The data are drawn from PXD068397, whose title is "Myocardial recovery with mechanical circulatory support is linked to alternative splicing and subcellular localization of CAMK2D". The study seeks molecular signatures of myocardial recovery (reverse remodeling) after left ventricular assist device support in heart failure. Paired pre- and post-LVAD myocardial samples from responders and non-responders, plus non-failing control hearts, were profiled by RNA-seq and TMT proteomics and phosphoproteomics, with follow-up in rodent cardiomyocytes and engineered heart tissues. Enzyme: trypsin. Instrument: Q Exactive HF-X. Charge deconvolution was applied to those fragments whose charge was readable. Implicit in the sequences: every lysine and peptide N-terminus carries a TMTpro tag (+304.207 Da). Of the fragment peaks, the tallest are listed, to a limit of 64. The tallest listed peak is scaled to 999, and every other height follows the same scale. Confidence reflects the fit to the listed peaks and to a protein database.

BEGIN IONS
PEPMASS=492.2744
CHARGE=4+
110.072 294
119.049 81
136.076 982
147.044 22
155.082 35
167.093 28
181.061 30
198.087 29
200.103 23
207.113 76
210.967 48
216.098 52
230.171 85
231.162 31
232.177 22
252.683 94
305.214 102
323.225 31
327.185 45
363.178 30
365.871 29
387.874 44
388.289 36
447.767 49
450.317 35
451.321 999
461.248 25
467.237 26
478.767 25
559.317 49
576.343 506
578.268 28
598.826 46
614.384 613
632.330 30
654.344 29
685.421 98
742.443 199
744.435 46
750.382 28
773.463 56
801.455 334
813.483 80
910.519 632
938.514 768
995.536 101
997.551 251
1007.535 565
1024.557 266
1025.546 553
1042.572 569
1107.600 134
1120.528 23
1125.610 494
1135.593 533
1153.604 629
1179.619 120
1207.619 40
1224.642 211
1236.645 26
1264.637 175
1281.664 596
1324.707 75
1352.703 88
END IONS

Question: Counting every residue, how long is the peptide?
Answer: Residues: 13.

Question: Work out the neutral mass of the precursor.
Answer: The neutral mass is 1965.068 Da, from (m/z − 1.00728) × 4.

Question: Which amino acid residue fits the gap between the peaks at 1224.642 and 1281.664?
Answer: Peak-to-peak difference 57.022; matches glycine (G), residue mass 57.021.

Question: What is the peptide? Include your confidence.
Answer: RDPAGHSQAGAYK [99%]

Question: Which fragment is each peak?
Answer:
y1 +K 451.321
y2 +Y 614.384
y3 +A 685.421
y4 +G 742.443
y5 +A 813.483
b1++ +R 231.162
b2 +D 576.343
b4 +PA 744.435
b5 +G 801.455
b6 +H 938.514
b7 +S 1025.546
b8 +Q 1153.604
b9 +A 1224.642
b10 +G 1281.664
b11 +A 1352.703
b2-NH3 559.317
b6-NH3++ 461.248
b7-H2O 1007.535
b8-H2O 1135.593
b9-NH3 1207.619
b10-NH3 1264.637
b10-H2O++ 632.330
a5 773.463
a6 910.519
a7 997.551
a8 1125.610
a11 1324.707
int(SQ-H2O) 198.087
int(QA) 200.103
int(SQ) 216.098
int(PAGH) 363.178
int(PAGHSQ) 578.268
immonium H 110.072
immonium Y 136.076
whole tag 305.214

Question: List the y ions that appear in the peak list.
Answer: y1, y2, y3, y4 and y5.

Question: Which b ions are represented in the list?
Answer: b1, b2, b4, b5, b6, b7, b8, b9, b10 and b11.

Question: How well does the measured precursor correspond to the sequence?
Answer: m/z (calc) = 492.2742; error = +0.4 ppm.

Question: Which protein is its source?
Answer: Isoform 2 of D-glutamate cyclase, mitochondrial (DGLUCY, Q7Z3D6-2), residues 140 to 152 (other genes whose proteins hold it: 1).